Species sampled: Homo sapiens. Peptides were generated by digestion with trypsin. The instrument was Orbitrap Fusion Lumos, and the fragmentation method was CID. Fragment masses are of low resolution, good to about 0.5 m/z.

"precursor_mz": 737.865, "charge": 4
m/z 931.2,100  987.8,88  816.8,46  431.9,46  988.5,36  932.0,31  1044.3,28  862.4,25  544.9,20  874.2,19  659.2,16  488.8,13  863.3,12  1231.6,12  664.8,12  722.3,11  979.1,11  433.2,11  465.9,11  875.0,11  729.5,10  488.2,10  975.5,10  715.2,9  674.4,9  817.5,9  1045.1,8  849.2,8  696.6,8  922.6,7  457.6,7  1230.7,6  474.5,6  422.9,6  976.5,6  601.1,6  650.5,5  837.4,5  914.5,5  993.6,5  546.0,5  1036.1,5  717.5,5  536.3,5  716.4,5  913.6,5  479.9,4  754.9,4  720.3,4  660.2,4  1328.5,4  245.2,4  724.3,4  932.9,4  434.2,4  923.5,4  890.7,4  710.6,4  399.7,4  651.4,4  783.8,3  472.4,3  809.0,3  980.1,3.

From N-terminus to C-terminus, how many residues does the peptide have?
Number of residues: 22.

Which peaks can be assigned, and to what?
* 931.2 = y(15)(2+)
* 987.8 = y(16)(2+)
* 816.8 = y(13)(2+)
* 431.9 = b(5)(2+)
* 1044.3 = y(17)(2+)
* 862.4 = b(5)
* 544.9 = y(13)(3+) or b(7)(2+)
* 874.2 = y(14)(2+)
* 863.3 = b(5) M+1
* 488.2 = b(6)(2+)
* 975.5 = b(6)
* 715.2 = b(4)
* 976.5 = b(6) M+1
* 1036.1 = b(15)(2+)
* 536.3 = y(4)
* 716.4 = b(4) M+1
* 710.6 = y(11)(2+)
* 472.4 = b(2)

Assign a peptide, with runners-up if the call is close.
1) (+229.16)-EIENM(+15.99)ILNDPDFQHEDLNFLTR, 99%